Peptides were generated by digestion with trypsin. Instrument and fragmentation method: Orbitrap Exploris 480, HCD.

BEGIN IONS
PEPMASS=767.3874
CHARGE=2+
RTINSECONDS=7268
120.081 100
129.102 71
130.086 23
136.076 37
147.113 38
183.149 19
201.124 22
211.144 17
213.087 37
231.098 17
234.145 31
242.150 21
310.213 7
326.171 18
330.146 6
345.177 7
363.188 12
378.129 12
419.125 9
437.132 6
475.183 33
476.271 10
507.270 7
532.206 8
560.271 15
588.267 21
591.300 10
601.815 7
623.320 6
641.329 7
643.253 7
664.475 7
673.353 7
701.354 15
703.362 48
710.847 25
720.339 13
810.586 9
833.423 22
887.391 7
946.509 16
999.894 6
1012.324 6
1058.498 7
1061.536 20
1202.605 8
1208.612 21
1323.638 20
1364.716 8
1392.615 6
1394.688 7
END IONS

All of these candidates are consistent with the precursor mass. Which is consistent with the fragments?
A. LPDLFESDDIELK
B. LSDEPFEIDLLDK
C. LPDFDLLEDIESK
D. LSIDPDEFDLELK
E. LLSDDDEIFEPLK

The answer is C.

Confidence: 99%
Peak annotations: 120.081 [F immonium] | 129.102 [y1-H2O] | 130.086 [y1-NH3] | 147.113 [y1] | 183.149 [a2] | 211.144 [b2] | 213.087 [int. PD] | 234.145 [y2] | 326.171 [b3] | 345.177 [y3-H2O] | 363.188 [y3] | 378.129 [int. DFD] | 475.183 [int. PDFD] | 476.271 [y4] | 560.271 [a5] | 588.267 [b5] | 591.300 [y5] | 673.353 [a6] | 701.354 [b6] | 710.847 [y12 2+] | 720.339 [y6] | 833.423 [y7] | 946.509 [y8] | 1058.498 [b9] | 1061.536 [y9] | 1208.612 [y10] | 1323.638 [y11]